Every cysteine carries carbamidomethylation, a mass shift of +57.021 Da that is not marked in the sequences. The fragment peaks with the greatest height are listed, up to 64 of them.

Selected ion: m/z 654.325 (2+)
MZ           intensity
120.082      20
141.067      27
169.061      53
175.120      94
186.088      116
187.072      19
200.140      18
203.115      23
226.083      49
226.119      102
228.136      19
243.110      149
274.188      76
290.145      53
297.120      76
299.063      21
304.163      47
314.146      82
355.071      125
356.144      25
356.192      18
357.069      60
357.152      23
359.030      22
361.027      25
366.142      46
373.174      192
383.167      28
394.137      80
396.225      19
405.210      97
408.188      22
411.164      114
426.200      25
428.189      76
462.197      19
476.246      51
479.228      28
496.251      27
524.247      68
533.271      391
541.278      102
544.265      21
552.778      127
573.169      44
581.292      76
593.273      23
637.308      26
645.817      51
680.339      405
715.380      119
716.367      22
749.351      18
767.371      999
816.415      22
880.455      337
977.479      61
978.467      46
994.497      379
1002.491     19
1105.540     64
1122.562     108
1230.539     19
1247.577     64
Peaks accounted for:
175.120 y1
304.163 y2
405.210 y3
476.246 y4
533.271 y5
680.339 y6
767.371 y7
880.455 y8
994.497 y9
1122.562 y10
186.088 b2
314.146 b3
428.189 b4
541.278 b5
749.351 y7-H2O
977.479 y9-NH3
1105.540 y10-NH3
552.778 y10-H2O²⁺
169.061 b2-NH3
297.120 b3-NH3
411.164 b4-NH3
524.247 b5-NH3
645.817 precursor-NH3²⁺
200.140 internal NL-CO
228.136 internal NL
243.110 internal NQ
356.192 internal QNL
357.152 internal NQN
120.082 Imm-F
Putative peptide: ANQNLSFGATER
Match confidence: 99%
PTMs: none; Elemental formula: C54H86N18O20; Intensity explained: 72%; From protein: Leucine-rich repeat-containing protein 40 (LRRC40, Q9H9A6); Position in protein: 66-77; Taxon: Homo sapiens; Neutral mass: 1306.635 Da

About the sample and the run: In terms of species, the sample is from Homo sapiens. Peptides were fragmented with HCD.